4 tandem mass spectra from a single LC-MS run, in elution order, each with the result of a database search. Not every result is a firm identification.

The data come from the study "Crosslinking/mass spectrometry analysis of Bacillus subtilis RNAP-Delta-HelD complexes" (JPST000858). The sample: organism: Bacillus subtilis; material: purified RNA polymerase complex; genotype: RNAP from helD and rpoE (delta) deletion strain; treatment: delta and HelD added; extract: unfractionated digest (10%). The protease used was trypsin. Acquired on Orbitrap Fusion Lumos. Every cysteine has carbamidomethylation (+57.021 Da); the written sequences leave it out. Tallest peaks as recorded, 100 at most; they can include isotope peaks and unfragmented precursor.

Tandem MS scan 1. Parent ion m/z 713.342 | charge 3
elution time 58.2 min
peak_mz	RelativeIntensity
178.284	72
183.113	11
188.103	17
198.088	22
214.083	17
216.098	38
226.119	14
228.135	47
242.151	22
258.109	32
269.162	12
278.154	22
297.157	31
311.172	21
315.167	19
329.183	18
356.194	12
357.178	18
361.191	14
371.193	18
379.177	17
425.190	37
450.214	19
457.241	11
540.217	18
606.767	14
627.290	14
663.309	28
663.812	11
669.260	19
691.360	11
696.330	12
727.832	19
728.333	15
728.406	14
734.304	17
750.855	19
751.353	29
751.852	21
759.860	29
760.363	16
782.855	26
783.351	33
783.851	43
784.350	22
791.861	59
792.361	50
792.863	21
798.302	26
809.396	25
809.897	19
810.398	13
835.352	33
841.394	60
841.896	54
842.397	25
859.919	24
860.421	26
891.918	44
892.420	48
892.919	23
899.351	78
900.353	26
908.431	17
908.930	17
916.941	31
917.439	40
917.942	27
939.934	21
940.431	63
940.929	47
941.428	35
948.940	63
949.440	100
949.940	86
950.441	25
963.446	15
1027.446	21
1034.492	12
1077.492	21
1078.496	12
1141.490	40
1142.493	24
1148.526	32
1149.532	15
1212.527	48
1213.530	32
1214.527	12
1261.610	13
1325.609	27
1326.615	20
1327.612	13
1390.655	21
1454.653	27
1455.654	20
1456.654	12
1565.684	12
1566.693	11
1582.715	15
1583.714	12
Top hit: AGINTVQELANKTEEDM[+15.9949]MK (confidence 90%) or AGINTVQELANKTEEDMM[+15.9949]K (confidence 5%)
PTMs: oxidation on M17; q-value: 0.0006; Neutral mass: 2137.004 Da
Fragment matches, taking the likeliest candidate:
188.103,internal-NT-28
198.088,internal-NT-18
216.098,internal-NT
228.135,internal-IN
242.151,b3
258.109,internal-QE
278.154,y2
297.157,internal-NTV-18
311.172,internal-INT-18
315.167,internal-NTV
329.183,internal-INT
356.194,b4
357.178,internal-VQE
361.191,y3-64
371.193,internal-QEL
425.190,y3
457.241,b5
540.217,y4
606.767,y10(2+)
663.309,y11(2+)
663.812,y11(2+) M+1
669.260,y5
727.832,y12(2+)
728.333,y12(2+) M+1
734.304,y6-64
759.860,y13-64(2+)
760.363,y13-64(2+) M+1
782.855,y13-18(2+)
783.351,y13-17(2+)
783.851,y13-17(2+) M+1
784.350,y13-17(2+) M+2
791.861,y13(2+)
792.361,y13(2+) M+1
792.863,y13(2+) M+2
798.302,y6
809.396,y14-64(2+)
809.897,y14-64(2+) M+1
810.398,y14-64(2+) M+2
835.352,y7-64
841.394,y14(2+)
841.896,y14(2+) M+1
842.397,y14(2+) M+2
859.919,y15-64(2+)
860.421,y15-64(2+) M+1
891.918,y15(2+)
892.420,y15(2+) M+1
892.919,y15(2+) M+2
899.351,y7
900.353,y7 M+1
916.941,y16-64(2+)
917.439,y16-64(2+) M+1
917.942,y16-64(2+) M+2
939.934,y16-18(2+)
940.431,y16-17(2+)
940.929,y16-17(2+) M+1
941.428,y16-17(2+) M+2
948.940,y16(2+)
949.440,y16(2+) M+1
949.940,y16(2+) M+2
950.441,y16(2+) M+3
963.446,y8-64
1027.446,y8
1077.492,y9-64
1078.496,y9-64 M+1
1141.490,y9
1142.493,y9 M+1
1148.526,y10-64
1149.532,y10-64 M+1
1212.527,y10
1213.530,y10 M+1
1214.527,y10 M+2
1261.610,y11-64
1325.609,y11
1326.615,y11 M+1
1327.612,y11 M+2
1390.655,y12-64
1454.653,y12
1455.654,y12 M+1
1456.654,y12 M+2
1565.684,y13-17
1566.693,y13-17 M+1
1582.715,y13
1583.714,y13 M+1

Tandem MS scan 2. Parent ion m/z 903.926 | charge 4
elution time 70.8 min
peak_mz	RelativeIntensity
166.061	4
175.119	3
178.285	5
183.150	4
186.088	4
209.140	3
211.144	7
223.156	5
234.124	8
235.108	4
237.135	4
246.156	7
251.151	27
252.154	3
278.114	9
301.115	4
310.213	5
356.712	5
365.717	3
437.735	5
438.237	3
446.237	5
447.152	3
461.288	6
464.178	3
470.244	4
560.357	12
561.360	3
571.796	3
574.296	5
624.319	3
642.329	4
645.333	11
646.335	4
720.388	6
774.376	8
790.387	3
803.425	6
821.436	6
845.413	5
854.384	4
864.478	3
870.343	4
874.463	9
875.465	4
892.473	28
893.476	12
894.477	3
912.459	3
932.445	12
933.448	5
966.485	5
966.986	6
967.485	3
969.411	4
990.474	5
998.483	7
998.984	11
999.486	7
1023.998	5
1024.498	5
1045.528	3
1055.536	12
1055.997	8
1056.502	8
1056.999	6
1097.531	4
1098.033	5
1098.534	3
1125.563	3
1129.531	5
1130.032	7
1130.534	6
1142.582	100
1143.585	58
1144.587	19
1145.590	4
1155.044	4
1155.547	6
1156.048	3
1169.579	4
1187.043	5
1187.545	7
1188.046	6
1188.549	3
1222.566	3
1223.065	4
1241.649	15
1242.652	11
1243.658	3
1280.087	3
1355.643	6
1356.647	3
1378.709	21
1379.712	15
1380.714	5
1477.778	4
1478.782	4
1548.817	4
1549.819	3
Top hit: LHPLVCTAYNADFDGDQM[+15.9949]AVHVPLSAEAQAEAR (confidence 99%)
PTMs: oxidation on M18; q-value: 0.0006; Neutral mass: 3611.675 Da
Fragment matches:
175.119,y1
183.150,internal-PL-28
186.088,internal-NA
209.140,internal-VH-28
211.144,internal-PL
223.156,a2
235.108,internal-AY
237.135,internal-VH
246.156,y2
251.151,b2
252.154,b2 M+1
278.114,internal-YN
301.115,internal-NAD
310.213,internal-PLV
437.735,b8-18(2+)
438.237,b8-18(2+) M+1
446.237,y4
461.288,b4
464.178,internal-YNAD
470.244,internal-PLVC
560.357,b5
561.360,b5 M+1
571.796,y11(2+)
574.296,y5
642.329,internal-PLVCTA
645.333,y6
646.335,y6 M+1
720.388,b6
774.376,y7
803.425,b7-18
821.436,b7
845.413,y8
864.478,a8
874.463,b8-18
875.465,b8-18 M+1
892.473,b8
893.476,b8 M+1
894.477,b8 M+2
912.459,y17(2+)
932.445,y9
933.448,y9 M+1
966.485,y19-64(2+)
966.986,y19-64(2+) M+1
967.485,y19-64(2+) M+2
998.483,y19(2+)
998.984,y19(2+) M+1
999.486,y19(2+) M+2
1023.998,y20-64(2+)
1024.498,y20-64(2+) M+1
1045.528,y10
1055.536,b9
1055.997,y20(2+)
1056.502,y20(2+) M+1
1056.999,y20(2+) M+2
1097.531,y21-64(2+)
1098.033,y21-64(2+) M+1
1098.534,y21-64(2+) M+2
1125.563,y11-17
1129.531,y21(2+)
1130.032,y21(2+) M+1
1130.534,y21(2+) M+2
1142.582,y11
1143.585,y11 M+1
1144.587,y11 M+2
1145.590,y11 M+3
1155.044,y22-64(2+)
1155.547,y22-64(2+) M+1
1156.048,y22-64(2+) M+2
1169.579,b10
1187.043,y22(2+)
1187.545,y22(2+) M+1
1188.046,y22(2+) M+2
1188.549,y22(2+) M+3
1222.566,y23(2+)
1223.065,y23(2+) M+1
1241.649,y12
1242.652,y12 M+1
1243.658,y12 M+2
1355.643,b12
1356.647,b12 M+1
1378.709,y13
1379.712,y13 M+1
1380.714,y13 M+2
1477.778,y14
1478.782,y14 M+1
1548.817,y15
1549.819,y15 M+1

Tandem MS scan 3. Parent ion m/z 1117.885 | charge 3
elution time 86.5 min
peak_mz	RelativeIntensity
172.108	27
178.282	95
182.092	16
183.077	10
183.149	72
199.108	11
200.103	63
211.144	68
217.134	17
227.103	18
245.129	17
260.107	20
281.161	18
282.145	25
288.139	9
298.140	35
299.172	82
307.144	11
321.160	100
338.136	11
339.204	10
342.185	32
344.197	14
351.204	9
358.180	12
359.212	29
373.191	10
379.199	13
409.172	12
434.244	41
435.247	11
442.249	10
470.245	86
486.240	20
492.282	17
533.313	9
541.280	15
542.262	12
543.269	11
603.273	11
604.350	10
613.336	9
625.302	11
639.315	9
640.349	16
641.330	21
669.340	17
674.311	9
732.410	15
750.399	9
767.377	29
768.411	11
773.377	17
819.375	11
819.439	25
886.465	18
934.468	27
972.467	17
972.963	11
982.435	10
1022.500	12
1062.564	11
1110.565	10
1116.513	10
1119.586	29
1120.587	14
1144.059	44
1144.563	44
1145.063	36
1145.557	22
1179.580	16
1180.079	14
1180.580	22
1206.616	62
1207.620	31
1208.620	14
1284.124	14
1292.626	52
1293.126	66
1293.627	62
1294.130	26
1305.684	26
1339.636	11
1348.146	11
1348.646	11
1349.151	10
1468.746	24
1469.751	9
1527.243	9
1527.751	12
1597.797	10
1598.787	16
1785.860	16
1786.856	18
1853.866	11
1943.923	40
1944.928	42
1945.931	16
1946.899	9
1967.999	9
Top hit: QAVPLM[+15.9949]NPESP[+15.9949]IVGTGMEYVSAKDSGAAVICK (confidence 60%) or QAVPLM[+15.9949]NP[+15.9949]ESPIVGTGMEYVSAKDSGAAVICK (confidence 25%)
Neutral mass: 3350.633 Da
Fragment matches, taking the likeliest candidate:
172.108,a2
182.092,b2-18
183.077,b2-17
200.103,b2
281.161,b3-18
282.145,b3-17
299.172,b3
307.144,y2
358.180,internal-PLM[+15.9949]
373.191,internal-VIC
379.199,b4-17
492.282,b5-17
639.315,b6-17
972.467,y19(2+)
972.963,y19(2+) M+1
1119.586,y11
1120.587,y11 M+1
1206.616,y12
1207.620,y12 M+1
1208.620,y12 M+2
1292.626,b12-17
1293.627,b12-17 M+1
1305.684,y13
1339.636,y26-18(2+)
1468.746,y14
1469.751,y14 M+1
1527.243,y29(2+)
1527.751,y29(2+) M+1
1597.797,y15
1785.860,y17
1786.856,y17 M+1
1943.923,y19
1944.928,y19 M+1
1945.931,y19 M+2

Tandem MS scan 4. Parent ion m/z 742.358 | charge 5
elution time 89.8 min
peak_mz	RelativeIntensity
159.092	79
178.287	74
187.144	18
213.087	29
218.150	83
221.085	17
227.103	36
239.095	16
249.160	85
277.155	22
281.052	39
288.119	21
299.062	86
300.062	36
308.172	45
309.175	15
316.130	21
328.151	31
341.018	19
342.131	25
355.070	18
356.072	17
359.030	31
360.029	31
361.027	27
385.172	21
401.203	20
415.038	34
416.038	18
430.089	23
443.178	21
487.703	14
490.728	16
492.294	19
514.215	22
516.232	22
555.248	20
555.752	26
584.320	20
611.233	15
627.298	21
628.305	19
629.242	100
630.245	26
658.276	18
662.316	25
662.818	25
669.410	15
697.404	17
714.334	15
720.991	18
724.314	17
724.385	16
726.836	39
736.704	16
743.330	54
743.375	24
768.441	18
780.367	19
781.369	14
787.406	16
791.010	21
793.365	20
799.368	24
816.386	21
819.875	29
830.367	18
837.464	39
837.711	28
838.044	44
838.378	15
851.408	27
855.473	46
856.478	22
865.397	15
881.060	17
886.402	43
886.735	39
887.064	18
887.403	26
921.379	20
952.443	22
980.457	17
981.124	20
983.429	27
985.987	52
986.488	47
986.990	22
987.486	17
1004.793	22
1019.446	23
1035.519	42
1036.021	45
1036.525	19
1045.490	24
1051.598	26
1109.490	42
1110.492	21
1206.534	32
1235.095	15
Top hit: YLGIHIASPVFDGAREEDVWETLEEAGM[+15.9949]SRDAK (confidence 90%)
PTMs: oxidation on M28; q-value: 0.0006; Neutral mass: 3706.754 Da
Fragment matches:
159.092,immonium W
218.150,y2
249.160,a2
277.155,b2
308.172,internal-GIH
309.175,internal-GIH M+1
490.728,y9(2+)
555.248,y10(2+)
555.752,y10(2+) M+1
584.320,b5
662.316,y12(2+)
662.818,y12(2+) M+1
669.410,a6
697.404,b6
726.836,y13(2+)
768.441,b7
780.367,y7
781.369,y7 M+1
787.406,y8-64
819.875,y14(2+)
837.464,b8-18
851.408,y8
855.473,b8
856.478,b8 M+1
886.402,y23(3+)
886.735,y23(3+) M+1
887.064,y23(3+) M+2
887.403,y23(3+) M+3
985.987,b18(2+)
986.488,b18(2+) M+1
986.990,b18(2+) M+2
987.486,b18(2+) M+3
1035.519,b19(2+)
1036.021,b19(2+) M+1
1036.525,b19(2+) M+2
1045.490,y10-64
1051.598,b10
1109.490,y10
1110.492,y10 M+1
1235.095,b22-17(2+)